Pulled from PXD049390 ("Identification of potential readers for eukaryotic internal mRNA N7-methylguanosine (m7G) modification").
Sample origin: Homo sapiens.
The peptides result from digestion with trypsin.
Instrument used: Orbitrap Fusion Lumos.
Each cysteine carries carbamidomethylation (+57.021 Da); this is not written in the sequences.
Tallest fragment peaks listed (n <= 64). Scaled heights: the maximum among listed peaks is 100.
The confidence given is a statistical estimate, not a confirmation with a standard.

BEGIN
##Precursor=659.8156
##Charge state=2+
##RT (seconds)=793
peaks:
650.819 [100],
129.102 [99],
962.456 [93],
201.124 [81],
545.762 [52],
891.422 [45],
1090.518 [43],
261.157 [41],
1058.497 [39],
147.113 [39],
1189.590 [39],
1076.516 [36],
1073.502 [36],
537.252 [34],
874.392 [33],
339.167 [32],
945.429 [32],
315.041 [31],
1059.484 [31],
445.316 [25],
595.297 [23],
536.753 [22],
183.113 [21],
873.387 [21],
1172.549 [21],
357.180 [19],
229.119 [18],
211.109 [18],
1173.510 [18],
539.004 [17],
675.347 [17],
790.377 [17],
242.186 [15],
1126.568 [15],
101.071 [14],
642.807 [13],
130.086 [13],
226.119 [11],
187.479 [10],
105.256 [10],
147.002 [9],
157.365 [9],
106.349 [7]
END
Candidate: EVQATDREENK, confident, 99%
Elemental formula: C52H87N17O23
Monoisotopic mass: 1317.6161 Da
Precursor error: +0.4 ppm
Matched intensity: 74%
Bond coverage: 8 of 10
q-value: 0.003
Neutral mass: 1317.617 Da
Fragment matches: imm. Q = 101.071; y1-H2O = 129.102; y1-NH3 = 130.086; y1 = 147.113; a2 = 201.124; b2-H2O = 211.109; b2 = 229.119; y2 = 261.157; b3-H2O = 339.167; b3 = 357.180; y9-H2O++ = 536.753; y9-NH3++ = 537.252; y9++ = 545.762; y10++ = 595.297; precursor-H2O++ = 650.819; y5 = 675.347; y6 = 790.377; y7-NH3 = 874.392; y7 = 891.422; y8-NH3 = 945.429; y8 = 962.456; y9-NH3 = 1073.502; y9 = 1090.518; y10-NH3 = 1172.549; y10 = 1189.590